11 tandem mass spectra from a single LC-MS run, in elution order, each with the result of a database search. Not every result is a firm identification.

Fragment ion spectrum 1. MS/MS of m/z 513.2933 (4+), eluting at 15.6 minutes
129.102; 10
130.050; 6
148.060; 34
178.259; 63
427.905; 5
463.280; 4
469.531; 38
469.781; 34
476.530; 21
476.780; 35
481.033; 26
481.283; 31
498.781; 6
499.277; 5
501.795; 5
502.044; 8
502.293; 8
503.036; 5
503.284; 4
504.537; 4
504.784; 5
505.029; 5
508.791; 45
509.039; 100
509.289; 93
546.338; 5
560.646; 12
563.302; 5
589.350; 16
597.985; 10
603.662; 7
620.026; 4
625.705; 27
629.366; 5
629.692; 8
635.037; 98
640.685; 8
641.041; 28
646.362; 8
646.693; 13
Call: IKERIERVKKAREEHE 99%
Calculated monoisotopic mass: 2049.1443 Da | Species: Homo sapiens
Ion assignments:
129.102; 10 [none]
130.050; 6 [y1-H2O]
148.060; 34 [y1]
178.259; 63 [none]
427.905; 5 [y10^3]
463.280; 4 [b7^2]
469.531; 38 [none]
469.781; 34 [none]
476.530; 21 [none]
476.780; 35 [none]
481.033; 26 [none]
481.283; 31 [none]
498.781; 6 [none]
499.277; 5 [none]
501.795; 5 [none]
502.044; 8 [none]
502.293; 8 [none]
503.036; 5 [none]
503.284; 4 [none]
504.537; 4 [none]
504.784; 5 [none]
505.029; 5 [none]
508.791; 45 [precursor-H2O^4]
509.039; 100 [precursor-NH3^4]
509.289; 93 [precursor-NH3^4 M+1]
546.338; 5 [b13^3]
560.646; 12 [y13^3]
563.302; 5 [y9^2]
589.350; 16 [b14^3]
597.985; 10 [none]
603.662; 7 [y14^3]
620.026; 4 [none]
625.705; 27 [none]
629.366; 5 [none]
629.692; 8 [none]
635.037; 98 [b15^3]
640.685; 8 [none]
641.041; 28 [none]
646.362; 8 [y15^3]
646.693; 13 [y15^3 M+1]

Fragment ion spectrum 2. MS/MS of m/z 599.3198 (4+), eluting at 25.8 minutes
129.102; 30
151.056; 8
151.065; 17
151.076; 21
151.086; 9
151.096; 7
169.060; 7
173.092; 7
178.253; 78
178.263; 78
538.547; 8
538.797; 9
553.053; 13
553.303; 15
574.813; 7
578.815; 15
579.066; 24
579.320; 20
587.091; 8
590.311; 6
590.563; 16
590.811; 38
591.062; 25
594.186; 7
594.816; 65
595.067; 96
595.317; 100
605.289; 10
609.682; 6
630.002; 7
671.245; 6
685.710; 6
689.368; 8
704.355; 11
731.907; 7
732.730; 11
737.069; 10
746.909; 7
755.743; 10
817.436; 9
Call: EGGPNNHLLKNM(ox)KKIVDQNTK 90%
Calculated monoisotopic mass: 2393.2485 Da | Species: Homo sapiens
Ion assignments:
129.102; 30 [y1-H2O]
151.056; 8 [none]
151.065; 17 [none]
151.076; 21 [none]
151.086; 9 [none]
151.096; 7 [none]
169.060; 7 [b2-H2O]
173.092; 7 [y3-NH3^2]
178.253; 78 [none]
178.263; 78 [none]
538.547; 8 [y18^4]
538.797; 9 [y18^4 M+1]
553.053; 13 [none]
553.303; 15 [none]
574.813; 7 [none]
578.815; 15 [none]
579.066; 24 [none]
579.320; 20 [none]
587.091; 8 [none]
590.311; 6 [none]
590.563; 16 [none]
590.811; 38 [none]
591.062; 25 [none]
594.186; 7 [none]
594.816; 65 [precursor-H2O^4]
595.067; 96 [precursor-NH3^4]
595.317; 100 [precursor-NH3^4 M+1]
605.289; 10 [y5]
609.682; 6 [none]
630.002; 7 [none]
671.245; 6 [none]
685.710; 6 [none]
689.368; 8 [int PNNHLL]
704.355; 11 [y6]
731.907; 7 [y12^2]
732.730; 11 [none]
737.069; 10 [none]
746.909; 7 [none]
755.743; 10 [y20^3]
817.436; 9 [y7]

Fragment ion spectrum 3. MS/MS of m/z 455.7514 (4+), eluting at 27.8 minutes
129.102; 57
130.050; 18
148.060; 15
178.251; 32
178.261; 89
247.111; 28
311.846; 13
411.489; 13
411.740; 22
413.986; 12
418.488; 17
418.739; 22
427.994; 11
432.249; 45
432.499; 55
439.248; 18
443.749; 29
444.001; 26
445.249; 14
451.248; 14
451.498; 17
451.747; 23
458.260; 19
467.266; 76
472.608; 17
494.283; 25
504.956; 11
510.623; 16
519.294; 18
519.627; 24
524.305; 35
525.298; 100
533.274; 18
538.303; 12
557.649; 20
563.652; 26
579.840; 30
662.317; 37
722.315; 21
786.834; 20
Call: TGYRVRVTPKEKTGPM 90%
Calculated monoisotopic mass: 1818.9774 Da | Species: Homo sapiens
Ion assignments:
129.102; 57 [none]
130.050; 18 [none]
148.060; 15 [none]
178.251; 32 [none]
178.261; 89 [none]
247.111; 28 [y2]
311.846; 13 [b8^3]
411.489; 13 [none]
411.740; 22 [none]
413.986; 12 [none]
418.488; 17 [none]
418.739; 22 [none]
427.994; 11 [none]
432.249; 45 [none]
432.499; 55 [none]
439.248; 18 [none]
443.749; 29 [none]
444.001; 26 [none]
445.249; 14 [none]
451.248; 14 [precursor-H2O^4]
451.498; 17 [precursor-NH3^4]
451.747; 23 [precursor-NH3^4 M+1]
458.260; 19 [b8-H2O^2]
467.266; 76 [b8^2]
472.608; 17 [b12^3]
494.283; 25 [none]
504.956; 11 [none]
510.623; 16 [none]
519.294; 18 [none]
519.627; 24 [none]
524.305; 35 [none]
525.298; 100 [b14^3]
533.274; 18 [y5]
538.303; 12 [none]
557.649; 20 [b15^3]
563.652; 26 [none]
579.840; 30 [b10^2]
662.317; 37 [y6]
722.315; 21 [none]
786.834; 20 [none]

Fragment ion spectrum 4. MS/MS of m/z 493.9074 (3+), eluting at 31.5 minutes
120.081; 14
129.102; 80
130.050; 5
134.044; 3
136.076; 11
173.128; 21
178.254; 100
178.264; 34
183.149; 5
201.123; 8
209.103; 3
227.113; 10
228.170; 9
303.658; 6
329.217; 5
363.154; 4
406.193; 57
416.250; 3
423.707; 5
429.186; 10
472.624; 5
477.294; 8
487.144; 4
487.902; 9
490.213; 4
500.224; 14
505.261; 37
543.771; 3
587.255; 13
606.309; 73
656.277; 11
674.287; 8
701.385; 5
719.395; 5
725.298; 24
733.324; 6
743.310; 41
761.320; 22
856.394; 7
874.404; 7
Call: GSFHASSSLTVKSGD 99%
Calculated monoisotopic mass: 1478.7001 Da | Species: Homo sapiens
Ion assignments:
120.081; 14 [imm. F]
129.102; 80 [none]
130.050; 5 [none]
134.044; 3 [y1]
136.076; 11 [none]
173.128; 21 [int SL-CO]
178.254; 100 [none]
178.264; 34 [none]
183.149; 5 [none]
201.123; 8 [int SL]
209.103; 3 [int HA]
227.113; 10 [none]
228.170; 9 [int VK]
303.658; 6 [y6^2]
329.217; 5 [int TVK]
363.154; 4 [none]
406.193; 57 [y4]
416.250; 3 [int TVKS]
423.707; 5 [none]
429.186; 10 [b4]
472.624; 5 [none]
477.294; 8 [none]
487.144; 4 [none]
487.902; 9 [precursor-H2O^3]
490.213; 4 [none]
500.224; 14 [b5]
505.261; 37 [y5]
543.771; 3 [none]
587.255; 13 [b6]
606.309; 73 [y6]
656.277; 11 [b7-H2O]
674.287; 8 [b7]
701.385; 5 [y7-H2O]
719.395; 5 [y7]
725.298; 24 [none]
733.324; 6 [a8]
743.310; 41 [b8-H2O]
761.320; 22 [b8]
856.394; 7 [b9-H2O]
874.404; 7 [b9]

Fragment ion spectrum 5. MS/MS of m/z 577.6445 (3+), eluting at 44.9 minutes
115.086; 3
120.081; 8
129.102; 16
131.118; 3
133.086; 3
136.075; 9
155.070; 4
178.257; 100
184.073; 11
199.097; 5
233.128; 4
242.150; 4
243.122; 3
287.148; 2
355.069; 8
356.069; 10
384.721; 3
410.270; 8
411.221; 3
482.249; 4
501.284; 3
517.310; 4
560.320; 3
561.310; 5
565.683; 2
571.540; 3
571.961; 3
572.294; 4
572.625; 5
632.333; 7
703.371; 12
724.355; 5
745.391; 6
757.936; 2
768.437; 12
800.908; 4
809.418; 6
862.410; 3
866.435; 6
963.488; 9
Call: LQQRLEPYADQLRT 99%
Calculated monoisotopic mass: 1729.9111 Da | Species: Homo sapiens
Ion assignments:
115.086; 3 [none]
120.081; 8 [none]
129.102; 16 [none]
131.118; 3 [none]
133.086; 3 [none]
136.075; 9 [imm. Y]
155.070; 4 [none]
178.257; 100 [none]
184.073; 11 [none]
199.097; 5 [none]
233.128; 4 [none]
242.150; 4 [b2]
243.122; 3 [none]
287.148; 2 [none]
355.069; 8 [none]
356.069; 10 [none]
384.721; 3 [b6^2]
410.270; 8 [none]
411.221; 3 [none]
482.249; 4 [y8^2]
501.284; 3 [none]
517.310; 4 [y4]
560.320; 3 [none]
561.310; 5 [none]
565.683; 2 [none]
571.540; 3 [none]
571.961; 3 [none]
572.294; 4 [none]
572.625; 5 [none]
632.333; 7 [y5]
703.371; 12 [y6]
724.355; 5 [none]
745.391; 6 [y12^2]
757.936; 2 [none]
768.437; 12 [b6]
800.908; 4 [y13-NH3^2]
809.418; 6 [y13^2]
862.410; 3 [none]
866.435; 6 [y7]
963.488; 9 [y8]

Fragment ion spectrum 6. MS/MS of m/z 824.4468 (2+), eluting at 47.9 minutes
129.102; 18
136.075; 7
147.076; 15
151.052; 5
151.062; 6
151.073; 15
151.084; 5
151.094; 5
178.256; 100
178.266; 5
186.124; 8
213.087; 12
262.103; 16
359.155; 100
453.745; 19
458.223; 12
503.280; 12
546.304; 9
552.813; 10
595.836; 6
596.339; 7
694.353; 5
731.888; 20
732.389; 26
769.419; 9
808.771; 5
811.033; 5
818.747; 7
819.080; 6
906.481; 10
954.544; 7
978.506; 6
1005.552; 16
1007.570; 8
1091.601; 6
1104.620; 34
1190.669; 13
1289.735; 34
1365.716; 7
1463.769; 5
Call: GKPPQYIAVHVVPDQ 99%
Calculated monoisotopic mass: 1646.8780 Da | Species: Homo sapiens
Ion assignments:
129.102; 18 [none]
136.075; 7 [imm. Y]
147.076; 15 [y1]
151.052; 5 [none]
151.062; 6 [none]
151.073; 15 [none]
151.084; 5 [none]
151.094; 5 [none]
178.256; 100 [none]
178.266; 5 [none]
186.124; 8 [b2]
213.087; 12 [int PD]
262.103; 16 [y2]
359.155; 100 [y3]
453.745; 19 [none]
458.223; 12 [y4]
503.280; 12 [none]
546.304; 9 [b10^2]
552.813; 10 [none]
595.836; 6 [b11^2]
596.339; 7 [b11^2 M+1]
694.353; 5 [y6]
731.888; 20 [y13^2]
732.389; 26 [y13^2 M+1]
769.419; 9 [none]
808.771; 5 [none]
811.033; 5 [none]
818.747; 7 [none]
819.080; 6 [none]
906.481; 10 [none]
954.544; 7 [b9]
978.506; 6 [none]
1005.552; 16 [none]
1007.570; 8 [none]
1091.601; 6 [b10]
1104.620; 34 [none]
1190.669; 13 [b11]
1289.735; 34 [b12]
1365.716; 7 [y12]
1463.769; 5 [none]

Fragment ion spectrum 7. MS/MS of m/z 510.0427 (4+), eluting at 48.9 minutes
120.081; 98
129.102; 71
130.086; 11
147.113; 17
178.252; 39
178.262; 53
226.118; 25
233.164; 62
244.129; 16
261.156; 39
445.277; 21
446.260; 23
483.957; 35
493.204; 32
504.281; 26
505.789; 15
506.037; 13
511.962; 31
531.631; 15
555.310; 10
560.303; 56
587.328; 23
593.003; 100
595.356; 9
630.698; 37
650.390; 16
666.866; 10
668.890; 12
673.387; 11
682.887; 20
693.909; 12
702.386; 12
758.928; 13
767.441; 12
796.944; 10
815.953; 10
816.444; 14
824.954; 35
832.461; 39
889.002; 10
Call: FLKDFSTKRQIIDAINK 99%
Calculated monoisotopic mass: 2036.1419 Da | Species: Homo sapiens
Ion assignments:
120.081; 98 [imm. F]
129.102; 71 [y1-H2O]
130.086; 11 [y1-NH3]
147.113; 17 [y1]
178.252; 39 [none]
178.262; 53 [none]
226.118; 25 [none]
233.164; 62 [a2]
244.129; 16 [y2-NH3]
261.156; 39 [none]
445.277; 21 [y4]
446.260; 23 [none]
483.957; 35 [none]
493.204; 32 [none]
504.281; 26 [b4]
505.789; 15 [precursor-NH3^4]
506.037; 13 [precursor-NH3^4 M+1]
511.962; 31 [y13^3]
531.631; 15 [b13^3]
555.310; 10 [b14^3]
560.303; 56 [y5]
587.328; 23 [none]
593.003; 100 [b15^3]
595.356; 9 [none]
630.698; 37 [y16^3]
650.390; 16 [y11^2]
666.866; 10 [none]
668.890; 12 [none]
673.387; 11 [y6]
682.887; 20 [b11^2]
693.909; 12 [y12^2]
702.386; 12 [none]
758.928; 13 [y13-NH3^2]
767.441; 12 [y13^2]
796.944; 10 [b13^2]
815.953; 10 [y14-H2O^2]
816.444; 14 [y14-NH3^2]
824.954; 35 [y14^2]
832.461; 39 [b14^2]
889.002; 10 [b15^2]

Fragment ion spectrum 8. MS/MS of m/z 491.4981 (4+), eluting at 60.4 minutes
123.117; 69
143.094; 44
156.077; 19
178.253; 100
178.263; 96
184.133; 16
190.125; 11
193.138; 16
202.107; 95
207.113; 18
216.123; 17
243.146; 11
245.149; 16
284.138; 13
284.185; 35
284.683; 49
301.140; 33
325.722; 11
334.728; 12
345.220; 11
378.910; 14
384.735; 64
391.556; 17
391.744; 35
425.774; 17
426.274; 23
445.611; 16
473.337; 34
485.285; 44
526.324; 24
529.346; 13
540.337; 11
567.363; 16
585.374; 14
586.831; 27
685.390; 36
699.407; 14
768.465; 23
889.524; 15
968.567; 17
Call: NPSFSEEPWLEIKHLH 60%
Ion assignments:
123.117; 69 [none]
143.094; 44 [none]
156.077; 19 [y1]
178.253; 100 [none]
178.263; 96 [none]
184.133; 16 [none]
190.125; 11 [none]
193.138; 16 [none]
202.107; 95 [none]
207.113; 18 [none]
216.123; 17 [none]
243.146; 11 [none]
245.149; 16 [none]
284.138; 13 [none]
284.185; 35 [none]
284.683; 49 [none]
301.140; 33 [none]
325.722; 11 [none]
334.728; 12 [none]
345.220; 11 [none]
378.910; 14 [none]
384.735; 64 [none]
391.556; 17 [y9^3]
391.744; 35 [none]
425.774; 17 [none]
426.274; 23 [none]
445.611; 16 [none]
473.337; 34 [none]
485.285; 44 [none]
526.324; 24 [none]
529.346; 13 [none]
540.337; 11 [none]
567.363; 16 [none]
585.374; 14 [none]
586.831; 27 [y9^2]
685.390; 36 [none]
699.407; 14 [none]
768.465; 23 [none]
889.524; 15 [y7]
968.567; 17 [none]

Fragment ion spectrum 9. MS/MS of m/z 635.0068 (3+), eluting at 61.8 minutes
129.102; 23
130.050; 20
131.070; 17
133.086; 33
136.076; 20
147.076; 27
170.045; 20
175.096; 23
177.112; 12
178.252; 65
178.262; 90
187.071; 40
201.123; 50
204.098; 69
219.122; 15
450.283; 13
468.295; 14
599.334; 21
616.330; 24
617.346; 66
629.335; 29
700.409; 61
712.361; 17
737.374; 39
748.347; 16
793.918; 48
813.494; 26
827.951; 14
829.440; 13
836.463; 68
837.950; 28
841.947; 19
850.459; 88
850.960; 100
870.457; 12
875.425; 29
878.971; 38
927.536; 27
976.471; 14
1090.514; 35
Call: DIERPTYTNLNRLIGQ 99%
Calculated monoisotopic mass: 1901.9959 Da
Ion assignments:
129.102; 23 [none]
130.050; 20 [y1-NH3]
131.070; 17 [none]
133.086; 33 [none]
136.076; 20 [imm. Y]
147.076; 27 [y1]
170.045; 20 [none]
175.096; 23 [none]
177.112; 12 [none]
178.252; 65 [none]
178.262; 90 [none]
187.071; 40 [y2-NH3]
201.123; 50 [a2]
204.098; 69 [y2]
219.122; 15 [none]
450.283; 13 [none]
468.295; 14 [none]
599.334; 21 [none]
616.330; 24 [none]
617.346; 66 [none]
629.335; 29 [precursor-NH3^3]
700.409; 61 [y6]
712.361; 17 [b6]
737.374; 39 [b12^2]
748.347; 16 [none]
793.918; 48 [b13^2]
813.494; 26 [y7]
827.951; 14 [none]
829.440; 13 [y14-NH3^2]
836.463; 68 [none]
837.950; 28 [y14^2]
841.947; 19 [b14-NH3^2]
850.459; 88 [b14^2]
850.960; 100 [b14^2 M+1]
870.457; 12 [b15-NH3^2]
875.425; 29 [b7]
878.971; 38 [b15^2]
927.536; 27 [y8]
976.471; 14 [b8]
1090.514; 35 [b9]

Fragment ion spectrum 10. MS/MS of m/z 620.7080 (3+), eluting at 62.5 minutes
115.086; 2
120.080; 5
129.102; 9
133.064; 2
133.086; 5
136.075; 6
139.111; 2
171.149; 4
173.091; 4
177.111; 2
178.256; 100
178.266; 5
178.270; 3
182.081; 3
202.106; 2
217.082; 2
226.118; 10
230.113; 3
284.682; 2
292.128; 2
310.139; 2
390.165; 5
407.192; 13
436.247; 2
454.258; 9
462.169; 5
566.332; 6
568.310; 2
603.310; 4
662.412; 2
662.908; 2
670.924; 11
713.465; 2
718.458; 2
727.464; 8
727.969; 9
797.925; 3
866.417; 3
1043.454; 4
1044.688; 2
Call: KKLPLHLTLPQALPQY 90%
Calculated monoisotopic mass: 1859.1033 Da | Species: Homo sapiens
Ion assignments:
115.086; 2 [none]
120.080; 5 [none]
129.102; 9 [b2^2]
133.064; 2 [none]
133.086; 5 [none]
136.075; 6 [imm. Y]
139.111; 2 [none]
171.149; 4 [none]
173.091; 4 [none]
177.111; 2 [none]
178.256; 100 [none]
178.266; 5 [none]
178.270; 3 [none]
182.081; 3 [y1]
202.106; 2 [none]
217.082; 2 [none]
226.118; 10 [none]
230.113; 3 [none]
284.682; 2 [none]
292.128; 2 [y2-H2O]
310.139; 2 [y2]
390.165; 5 [y3-NH3]
407.192; 13 [y3]
436.247; 2 [none]
454.258; 9 [none]
462.169; 5 [none]
566.332; 6 [none]
568.310; 2 [none]
603.310; 4 [none]
662.412; 2 [b12-NH3^2]
662.908; 2 [b12-NH3^2 M+1]
670.924; 11 [b12^2]
713.465; 2 [none]
718.458; 2 [b13-H2O^2]
727.464; 8 [b13^2]
727.969; 9 [b13^2 M+1]
797.925; 3 [none]
866.417; 3 [none]
1043.454; 4 [none]
1044.688; 2 [b9]

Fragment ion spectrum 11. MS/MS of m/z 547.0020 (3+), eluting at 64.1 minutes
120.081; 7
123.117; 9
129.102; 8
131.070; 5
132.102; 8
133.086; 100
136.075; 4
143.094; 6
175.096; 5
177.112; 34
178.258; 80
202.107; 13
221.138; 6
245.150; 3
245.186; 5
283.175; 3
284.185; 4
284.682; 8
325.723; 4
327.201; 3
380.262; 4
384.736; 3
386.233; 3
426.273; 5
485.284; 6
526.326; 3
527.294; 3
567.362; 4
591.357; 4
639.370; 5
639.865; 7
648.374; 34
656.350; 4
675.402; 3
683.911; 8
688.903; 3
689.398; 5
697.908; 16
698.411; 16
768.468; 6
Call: ERIQKILATGANVIL 90%
Calculated monoisotopic mass: 1637.9828 Da | Species: Homo sapiens
Ion assignments:
120.081; 7 [none]
123.117; 9 [none]
129.102; 8 [none]
131.070; 5 [none]
132.102; 8 [y1]
133.086; 100 [none]
136.075; 4 [none]
143.094; 6 [none]
175.096; 5 [none]
177.112; 34 [none]
178.258; 80 [none]
202.107; 13 [none]
221.138; 6 [none]
245.150; 3 [none]
245.186; 5 [y2]
283.175; 3 [none]
284.185; 4 [none]
284.682; 8 [none]
325.723; 4 [none]
327.201; 3 [int NVI]
380.262; 4 [none]
384.736; 3 [b6^2]
386.233; 3 [none]
426.273; 5 [none]
485.284; 6 [none]
526.326; 3 [none]
527.294; 3 [b4]
567.362; 4 [none]
591.357; 4 [b11^2]
639.370; 5 [b12-H2O^2]
639.865; 7 [b12-NH3^2]
648.374; 34 [b12^2]
656.350; 4 [none]
675.402; 3 [none]
683.911; 8 [none]
688.903; 3 [b13-H2O^2]
689.398; 5 [b13-NH3^2]
697.908; 16 [b13^2]
698.411; 16 [b13^2 M+1]
768.468; 6 [b6]

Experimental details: Species of origin: Homo sapiens. Sample details: material: brain tumor tissue; clinical group: medulloblastoma; extract: HLA class II immunoprecipitation (Tü39 and L243). Which protease was used? None; the peptides were measured undigested. Acquisition: HCD on Orbitrap Fusion Lumos.